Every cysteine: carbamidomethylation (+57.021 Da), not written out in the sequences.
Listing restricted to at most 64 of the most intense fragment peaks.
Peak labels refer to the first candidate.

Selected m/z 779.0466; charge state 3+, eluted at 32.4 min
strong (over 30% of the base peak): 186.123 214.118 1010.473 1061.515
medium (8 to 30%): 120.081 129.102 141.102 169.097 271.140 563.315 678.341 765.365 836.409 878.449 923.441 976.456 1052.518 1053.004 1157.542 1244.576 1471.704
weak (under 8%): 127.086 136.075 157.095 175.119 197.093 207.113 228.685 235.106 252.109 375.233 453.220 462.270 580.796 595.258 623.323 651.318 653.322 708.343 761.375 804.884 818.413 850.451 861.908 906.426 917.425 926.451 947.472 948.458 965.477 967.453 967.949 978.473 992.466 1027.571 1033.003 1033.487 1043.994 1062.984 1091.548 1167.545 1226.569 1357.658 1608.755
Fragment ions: imm(F) 120.081, internal VG-CO 129.102, internal VG 157.095, y1 175.119, a2 186.123, b2-NH3 197.093, internal SF-CO 207.113, b2 214.118, internal SF 235.106, internal NH 252.109, b3 271.140, y3 375.233, y9-H2O^2 453.220, y4 462.270, y5 563.315, b11-H2O^2 580.796, y6 678.341, y7-H2O 761.375, y15^2 804.884, y8 836.409, y16^2 861.908, y17-NH3^2 917.425, y9 923.441, y18-H2O^2 967.453, y18-NH3^2 967.949, y18^2 976.456, b9 978.473, y10-H2O 992.466, y10 1010.473, y19^2 1033.003, y20-NH3^2 1053.004, y20^2 1061.515, b10 1091.548, y11 1157.542, y12-H2O 1226.569, y12 1244.576, y13 1357.658, y14 1471.704, y15 1608.755
Proposed sequence: NVGLTQNHNISFSSGTDTSSLR
Certainty: fair, 75%
Alternatives: NVGLTQNHNLSFSSGTDTSSLR (speculative, 25%)
Measured neutral mass: 2334.118 Da

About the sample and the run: Digestion: trypsin. Fragmentation was carried out by HCD, with Q Exactive HF as the instrument.